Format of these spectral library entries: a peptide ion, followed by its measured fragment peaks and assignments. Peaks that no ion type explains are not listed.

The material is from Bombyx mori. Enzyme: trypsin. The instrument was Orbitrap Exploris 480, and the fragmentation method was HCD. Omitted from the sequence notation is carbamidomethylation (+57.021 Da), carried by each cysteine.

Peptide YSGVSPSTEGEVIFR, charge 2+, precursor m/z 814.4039
157.10	77	internal GV
161.09	56	internal ST-CO
175.12	92	y1
185.09	57	internal SP
187.11	41	internal VS
189.09	52	internal ST
223.11	126	a2
226.12	58	internal SGV-H2O
233.09	60	b2-H2O
244.13	150	internal SGV
251.10	151	b2
290.11	316	b3-H2O
308.13	166	b3
322.19	53	y2
379.20	239	a4
407.20	46	b4
435.27	42	y3
494.22	45	b5
534.34	58	y4
567.79	144	y10^2
611.31	58	y11^2
720.40	177	y6
805.40	35	prec-H2O^2
849.45	106	y7
950.50	114	y8
1037.53	179	y9
1117.56	36	y10-NH3
1134.58	999	y10
1203.60	51	y11-H2O
1221.62	749	y11
1377.70	78	y13
Estimated confidence: firm, 99%

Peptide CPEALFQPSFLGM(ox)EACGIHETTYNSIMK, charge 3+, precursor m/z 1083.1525
227.10	188	internal PE
230.10	90	a2
258.09	362	b2
276.13	185	internal FQ
278.15	376	y2
298.14	401	internal PEA
332.16	153	internal PSF
387.13	976	b3
391.24	84	y3
411.23	178	internal PEAL
430.18	176	a4
440.16	115	b4-H2O
458.17	999	b4
478.27	195	y4
543.26	350	a5
571.26	688	b5
592.32	118	y5
612.30	84	y10^2
690.33	159	a6
718.33	320	b6
755.38	113	y6
846.38	338	b7
856.43	98	y7
957.48	196	y8
979.43	103	y17^2
1077.49	99	prec-NH3^3
1086.52	168	y9
1169.55	408	y21-CH4SO^2
1192.55	86	y21-H2O^2
1201.55	666	y21^2
1223.58	343	y10
1257.07	197	y22-NH3^2
1393.68	141	y12
1394.69	146	y12+i
1553.71	137	y13
1624.75	114	y14
1893.85	106	y17-CH4SO
1957.85	120	y17
Estimated confidence: good, 90%